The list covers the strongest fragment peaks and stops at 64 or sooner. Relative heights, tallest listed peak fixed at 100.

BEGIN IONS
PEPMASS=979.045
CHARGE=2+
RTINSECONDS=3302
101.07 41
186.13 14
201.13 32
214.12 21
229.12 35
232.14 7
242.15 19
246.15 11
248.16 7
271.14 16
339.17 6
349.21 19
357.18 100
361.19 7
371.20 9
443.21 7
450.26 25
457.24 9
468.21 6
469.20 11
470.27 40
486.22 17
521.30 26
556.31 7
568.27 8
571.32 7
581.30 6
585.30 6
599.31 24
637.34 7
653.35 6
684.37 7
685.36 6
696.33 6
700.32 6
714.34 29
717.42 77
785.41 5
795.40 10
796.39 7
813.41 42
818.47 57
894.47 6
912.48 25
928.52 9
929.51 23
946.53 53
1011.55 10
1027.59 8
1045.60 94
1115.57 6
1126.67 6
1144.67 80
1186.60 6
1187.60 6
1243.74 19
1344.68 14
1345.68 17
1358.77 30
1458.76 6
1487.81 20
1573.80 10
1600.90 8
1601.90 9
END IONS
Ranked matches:
* DLQLEDVVVQTPVATTTK | 0.99
Calculated monoisotopic mass: 1956.0415 Da
Share of listed intensity explained: 83%
Cleavages seen: 14 of 17
Order taken from the database: D1-L2, P12-V13, T17-K18
Interpreted peaks: 101.07 [imm. Q] | 201.13 [a2] | 229.12 [b2] | 242.15 [int LQ] | 248.16 [y2] | 339.17 [b3-H2O] | 349.21 [y3] | 357.18 [b3] | 371.20 [int QLE] | 450.26 [y4] | 457.24 [int LEDV] | 470.27 [b4] | 486.22 [int QLED] | 521.30 [y5] | 571.32 [a5] | 581.30 [b5-H2O] | 599.31 [b5] | 696.33 [b6-H2O] | 714.34 [b6] | 717.42 [y7] | 785.41 [a7] | 795.40 [b7-H2O] | 796.39 [b7-NH3] | 813.41 [b7] | 818.47 [y8] | 894.47 [b8-H2O] | 912.48 [b8] | 928.52 [y9-H2O] | 929.51 [y9-NH3] | 946.53 [y9] | 1011.55 [b9] | 1027.59 [y10-H2O] | 1045.60 [y10] | 1126.67 [y11-H2O] | 1144.67 [y11] | 1243.74 [y12] | 1358.77 [y13] | 1487.81 [y14] | 1600.90 [y15] | 1601.90 [y15 M+1]

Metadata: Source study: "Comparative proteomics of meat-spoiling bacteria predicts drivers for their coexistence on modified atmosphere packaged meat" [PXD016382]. Sample conditions: material: bacterial cells; medium: meat simulation medium; time: exponential growth phase. Proteins were subjected to digestion with trypsin. MS/MS on Q Exactive HF-X, fragmentation by HCD.